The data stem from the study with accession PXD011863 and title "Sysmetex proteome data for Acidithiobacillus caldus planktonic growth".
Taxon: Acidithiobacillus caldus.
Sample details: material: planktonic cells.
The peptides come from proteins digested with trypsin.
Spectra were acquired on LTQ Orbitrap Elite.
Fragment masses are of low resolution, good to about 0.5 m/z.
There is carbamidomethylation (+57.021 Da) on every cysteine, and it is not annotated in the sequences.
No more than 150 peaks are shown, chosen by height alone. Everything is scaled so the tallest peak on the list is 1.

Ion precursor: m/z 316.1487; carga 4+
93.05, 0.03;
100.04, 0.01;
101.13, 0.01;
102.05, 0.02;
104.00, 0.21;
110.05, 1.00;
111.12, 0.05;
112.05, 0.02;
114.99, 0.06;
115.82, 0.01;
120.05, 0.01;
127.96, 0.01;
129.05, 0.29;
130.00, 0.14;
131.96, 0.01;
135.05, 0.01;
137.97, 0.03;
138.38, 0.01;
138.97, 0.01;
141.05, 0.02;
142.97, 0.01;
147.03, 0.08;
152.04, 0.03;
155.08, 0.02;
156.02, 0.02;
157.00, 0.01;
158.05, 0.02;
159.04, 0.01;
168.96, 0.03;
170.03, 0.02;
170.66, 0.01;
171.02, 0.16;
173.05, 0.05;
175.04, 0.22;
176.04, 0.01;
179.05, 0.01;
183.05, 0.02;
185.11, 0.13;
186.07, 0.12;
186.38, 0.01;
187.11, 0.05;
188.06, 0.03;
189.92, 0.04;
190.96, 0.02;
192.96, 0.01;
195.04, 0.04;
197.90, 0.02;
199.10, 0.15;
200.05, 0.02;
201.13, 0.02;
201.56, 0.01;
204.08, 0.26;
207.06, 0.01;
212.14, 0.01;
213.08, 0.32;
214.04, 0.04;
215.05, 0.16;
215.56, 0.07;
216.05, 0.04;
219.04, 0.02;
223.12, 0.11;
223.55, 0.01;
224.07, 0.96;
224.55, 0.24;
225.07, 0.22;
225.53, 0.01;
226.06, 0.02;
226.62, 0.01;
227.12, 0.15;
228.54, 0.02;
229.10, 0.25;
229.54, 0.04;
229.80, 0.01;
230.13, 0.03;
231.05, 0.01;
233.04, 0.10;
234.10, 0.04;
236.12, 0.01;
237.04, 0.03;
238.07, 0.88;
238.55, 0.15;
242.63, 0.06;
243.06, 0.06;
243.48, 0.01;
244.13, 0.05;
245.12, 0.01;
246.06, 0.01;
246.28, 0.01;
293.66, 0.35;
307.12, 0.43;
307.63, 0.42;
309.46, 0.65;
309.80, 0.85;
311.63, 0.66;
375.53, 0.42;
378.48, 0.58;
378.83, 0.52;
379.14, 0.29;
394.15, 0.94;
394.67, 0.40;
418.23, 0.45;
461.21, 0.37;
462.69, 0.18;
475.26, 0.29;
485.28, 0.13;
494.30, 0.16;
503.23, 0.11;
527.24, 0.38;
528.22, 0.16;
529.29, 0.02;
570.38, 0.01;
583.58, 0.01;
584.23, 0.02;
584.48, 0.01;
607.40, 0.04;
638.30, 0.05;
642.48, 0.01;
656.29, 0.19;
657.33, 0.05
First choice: HSLHMEGEHGK, very high, 99%
Chemical formula: C52H80N18O17S | Intensity explained: 38% | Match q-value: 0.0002 | Protein match: Pyridine nucleotide-disulfide oxidoreductase (BAE27_14020, A0A1E7YZ70) | Protein positions: 271-281 | Protein's organism: Acidithiobacillus caldus
Peak labels:
104.00: immonium M
110.05: immonium H
129.05: y1-H2O
147.03: y1
204.08: y2
238.07: b4^2
311.63: parent-H2O^4
375.53: y10^3
394.15: y7^2
461.21: b8^2
462.69: y8^2
475.26: b4
527.24: y5
528.22: y5 isotope
656.29: y6
657.33: y6 isotope